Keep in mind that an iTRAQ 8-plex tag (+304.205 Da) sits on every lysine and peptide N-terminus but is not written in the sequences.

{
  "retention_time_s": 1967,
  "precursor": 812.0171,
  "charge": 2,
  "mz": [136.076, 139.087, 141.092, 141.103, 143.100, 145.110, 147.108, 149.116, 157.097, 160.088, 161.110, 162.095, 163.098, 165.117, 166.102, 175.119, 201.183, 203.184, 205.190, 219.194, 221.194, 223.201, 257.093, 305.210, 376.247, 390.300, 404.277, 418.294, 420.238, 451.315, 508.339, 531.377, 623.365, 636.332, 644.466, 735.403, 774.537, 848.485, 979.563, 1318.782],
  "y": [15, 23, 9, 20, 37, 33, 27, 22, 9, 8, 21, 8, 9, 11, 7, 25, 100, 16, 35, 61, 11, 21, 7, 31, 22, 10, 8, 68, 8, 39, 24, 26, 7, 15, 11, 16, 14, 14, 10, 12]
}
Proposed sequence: LILSGLVDGK
Certainty: 99%
Molecular formula: C60[13C]14H131N17[15N]2O20 | Share of listed intensity explained: 26% | Bonds covered: 6 of 9 | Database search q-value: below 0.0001 | Species: Acanthochromis polyacanthus | Residues whose order the peaks leave open: S4-V7
Assignments: tag ion at 305.210; a1 at 390.300; b1 at 418.294; y1 at 451.315; y2 at 508.339; b2 at 531.377; y3 at 623.365; b3 at 644.466; y7 at 979.563

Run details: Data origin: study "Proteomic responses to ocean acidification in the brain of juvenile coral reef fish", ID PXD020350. The sample under study is from Acanthochromis polyacanthus. Sample conditions: material: whole brain; time: juvenile, 5 weeks old; extract: protein, tryptic peptides, SCX fractionated; mixed channels: control and elevated CO2 (short-term, long-term, inter-generational) for sensitive and tolerant parental phenotypes. Enzyme used for proteolysis: trypsin. Instrument used: Q Exactive HF.